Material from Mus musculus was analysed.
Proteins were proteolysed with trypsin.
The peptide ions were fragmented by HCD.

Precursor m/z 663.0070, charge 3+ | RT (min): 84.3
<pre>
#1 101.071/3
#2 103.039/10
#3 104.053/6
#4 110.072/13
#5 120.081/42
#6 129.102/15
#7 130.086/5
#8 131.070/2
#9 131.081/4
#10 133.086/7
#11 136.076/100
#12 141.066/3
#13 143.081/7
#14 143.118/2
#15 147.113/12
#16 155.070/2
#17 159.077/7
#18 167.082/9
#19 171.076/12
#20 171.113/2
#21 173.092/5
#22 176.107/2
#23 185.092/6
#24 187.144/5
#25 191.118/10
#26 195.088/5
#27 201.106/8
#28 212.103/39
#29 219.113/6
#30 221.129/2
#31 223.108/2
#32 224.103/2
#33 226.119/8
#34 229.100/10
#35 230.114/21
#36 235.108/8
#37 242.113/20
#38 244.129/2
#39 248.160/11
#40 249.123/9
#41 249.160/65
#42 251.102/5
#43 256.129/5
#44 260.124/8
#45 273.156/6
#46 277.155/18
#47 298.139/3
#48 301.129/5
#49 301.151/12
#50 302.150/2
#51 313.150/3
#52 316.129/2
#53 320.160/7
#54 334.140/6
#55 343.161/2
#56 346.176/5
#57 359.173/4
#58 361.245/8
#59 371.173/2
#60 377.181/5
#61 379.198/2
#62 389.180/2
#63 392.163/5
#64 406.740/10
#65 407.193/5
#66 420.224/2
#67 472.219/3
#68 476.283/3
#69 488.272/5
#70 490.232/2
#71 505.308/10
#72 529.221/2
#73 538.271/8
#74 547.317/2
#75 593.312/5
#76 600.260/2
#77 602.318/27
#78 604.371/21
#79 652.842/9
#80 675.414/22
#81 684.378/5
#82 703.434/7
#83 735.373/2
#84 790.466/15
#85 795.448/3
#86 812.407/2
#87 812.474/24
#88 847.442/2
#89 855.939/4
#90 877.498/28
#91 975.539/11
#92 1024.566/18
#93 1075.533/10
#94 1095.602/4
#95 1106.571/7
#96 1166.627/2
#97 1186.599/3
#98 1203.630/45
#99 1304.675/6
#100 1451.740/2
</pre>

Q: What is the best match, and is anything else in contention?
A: IYSTAFTPMYHAVTTRK
Reliability: very high, 99%
Could also be: none

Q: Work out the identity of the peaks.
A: 104.053 immonium M | 110.072 immonium H | 120.081 immonium F | 129.102 y(1)-H2O | 130.086 y(1)-NH3 | 136.076 immonium Y | 143.118 internal AV-CO | 147.113 y(1) | 171.113 internal AV | 173.092 internal TA | 191.118 internal AF-CO | 201.106 internal PM-CO | 219.113 internal AF | 221.129 internal FT-CO | 223.108 internal YS-CO | 229.100 internal PM | 242.113 internal STA-H2O | 249.123 internal FT | 249.160 a(2) | 251.102 internal YS | 260.124 internal STA | 277.155 b(2) | 301.129 internal YH | 302.150 internal TAF-H2O | 320.160 internal TAF | 346.176 b(3)-H2O | 392.163 internal PMY | 406.740 y(7)++ | 407.193 internal STAF | 488.272 y(8)++ | 505.308 y(4) | 529.221 internal PMYH | 593.312 y(10)-H2O++ | 600.260 internal PMYHA | 602.318 y(10)++ | 604.371 y(5) | 652.842 y(11)++ | 675.414 y(6) | 795.448 y(7)-NH3 | 812.474 y(7) | 855.939 y(15)++ | 975.539 y(8) | 1106.571 y(9) | 1186.599 y(10)-NH3 | 1203.630 y(10) | 1304.675 y(11) | 1451.740 y(12)
Probably co-isolated: ASAAFSSVGSVITK/2 at m/z 662.86, with 159.077 b(2) | 230.114 b(3) | 248.160 y(2) | 301.151 b(4) | 361.245 y(3) | 703.434 y(7) | 790.466 y(8) | 877.498 y(9) | 1024.566 y(10) | 1095.602 y(11)